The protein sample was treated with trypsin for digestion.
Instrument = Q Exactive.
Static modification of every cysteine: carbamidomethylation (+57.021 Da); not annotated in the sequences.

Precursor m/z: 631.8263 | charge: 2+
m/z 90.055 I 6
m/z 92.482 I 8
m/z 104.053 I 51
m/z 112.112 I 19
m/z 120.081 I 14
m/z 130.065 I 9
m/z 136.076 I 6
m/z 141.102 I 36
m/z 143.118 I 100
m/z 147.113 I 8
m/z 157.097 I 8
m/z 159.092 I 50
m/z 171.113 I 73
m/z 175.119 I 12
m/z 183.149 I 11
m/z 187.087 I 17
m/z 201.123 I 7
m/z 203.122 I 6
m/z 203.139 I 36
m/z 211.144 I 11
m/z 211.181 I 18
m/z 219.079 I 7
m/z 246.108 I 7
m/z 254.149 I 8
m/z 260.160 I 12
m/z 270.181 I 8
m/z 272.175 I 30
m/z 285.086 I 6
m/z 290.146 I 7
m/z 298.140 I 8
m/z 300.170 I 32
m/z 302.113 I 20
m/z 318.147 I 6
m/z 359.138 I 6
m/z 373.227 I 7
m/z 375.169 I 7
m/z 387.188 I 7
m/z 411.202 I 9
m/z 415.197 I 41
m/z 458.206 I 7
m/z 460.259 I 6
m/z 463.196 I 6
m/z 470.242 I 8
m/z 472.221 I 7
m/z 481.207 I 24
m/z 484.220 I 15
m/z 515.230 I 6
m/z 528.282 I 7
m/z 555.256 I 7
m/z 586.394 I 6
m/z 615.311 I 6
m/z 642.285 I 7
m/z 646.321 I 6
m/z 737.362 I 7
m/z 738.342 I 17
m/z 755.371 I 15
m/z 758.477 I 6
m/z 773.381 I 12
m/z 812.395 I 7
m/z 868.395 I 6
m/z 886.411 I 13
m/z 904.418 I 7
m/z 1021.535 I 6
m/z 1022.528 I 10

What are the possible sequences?
LWDLSASMVGLA
Certainty: near certain, 99%

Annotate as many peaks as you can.
- y_1, 90.055
- y_2, 203.139
- y_3, 260.160
- b_2, 300.170
- b_3, 415.197
- b_4, 528.282
- b_5, 615.311
- b_7, 773.381
- b_8, 904.418
- b_7-H2O, 755.371
- b_8-H2O, 886.411
- a_2, 272.175
- internal SAS, 246.108
- internal VGL, 270.181
- internal SMV, 318.147
- internal SMVG, 375.169
- internal DLSA, 387.188
- immonium M, 104.053
- immonium W, 159.092

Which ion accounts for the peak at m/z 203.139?
m/z 203.139 = y_2; the last 2 residues (LA), charge 1+.

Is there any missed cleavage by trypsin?
No missed cleavages.